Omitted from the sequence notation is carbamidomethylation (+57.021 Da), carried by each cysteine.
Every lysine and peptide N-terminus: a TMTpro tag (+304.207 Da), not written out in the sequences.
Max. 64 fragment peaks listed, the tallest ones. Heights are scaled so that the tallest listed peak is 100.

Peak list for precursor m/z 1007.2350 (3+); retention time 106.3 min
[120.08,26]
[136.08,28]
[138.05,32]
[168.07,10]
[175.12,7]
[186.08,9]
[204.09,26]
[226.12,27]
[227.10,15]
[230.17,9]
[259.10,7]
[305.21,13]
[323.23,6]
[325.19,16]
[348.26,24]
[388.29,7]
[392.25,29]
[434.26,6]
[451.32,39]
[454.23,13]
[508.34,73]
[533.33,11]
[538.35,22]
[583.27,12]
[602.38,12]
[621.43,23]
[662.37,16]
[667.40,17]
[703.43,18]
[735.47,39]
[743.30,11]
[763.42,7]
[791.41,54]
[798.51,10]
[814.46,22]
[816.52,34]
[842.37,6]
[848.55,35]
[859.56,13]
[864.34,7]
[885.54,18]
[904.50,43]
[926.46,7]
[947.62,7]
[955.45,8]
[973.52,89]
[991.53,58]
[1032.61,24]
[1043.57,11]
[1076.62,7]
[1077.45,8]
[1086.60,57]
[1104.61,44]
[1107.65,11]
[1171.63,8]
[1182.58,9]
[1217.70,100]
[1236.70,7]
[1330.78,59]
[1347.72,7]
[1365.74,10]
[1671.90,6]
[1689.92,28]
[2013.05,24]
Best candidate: EVEEISLLLPQVEECVLNLGK 99%
Formula: C122[13C]14H229N27[15N]4O42S | Precursor error: +0.8 ppm | Share of listed intensity explained: 64% | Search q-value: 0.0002 | Precursor neutral mass: 3018.683 Da | Stretches of unproven order: P10-V12
Annotation:
  226.12 int(PQ)
  305.21 cleaved tag
  325.19 int(PQV)
  434.26 b1
  451.32 y1
  454.23 int(PQVE)
  508.34 y2
  533.33 b2
  583.27 int(PQVEE)
  621.43 y3
  662.37 b3
  735.47 y4
  743.30 int(PQVEEC)
  791.41 b4
  848.55 y5
  904.50 b5
  947.62 y6
  973.52 b6-H2O
  991.53 b6
  1076.62 a7
  1086.60 b7-H2O
  1104.61 b7
  1107.65 y7
  1217.70 b8
  1236.70 y8
  1330.78 b9
  1347.72 y9-H2O
  1365.74 y9
  1671.90 y12-H2O
  1689.92 y12

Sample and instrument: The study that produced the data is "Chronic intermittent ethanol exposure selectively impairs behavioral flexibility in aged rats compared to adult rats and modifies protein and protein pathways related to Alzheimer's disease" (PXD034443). Sample organism: Rattus norvegicus. Sample details: material: hippocampus; time: aged (70 weeks old at start); tmt mix: ethanol gavage and water gavage rats; fraction: 1. Peptides were generated by digestion with trypsin. For these measurements the instrument was Q Exactive HF.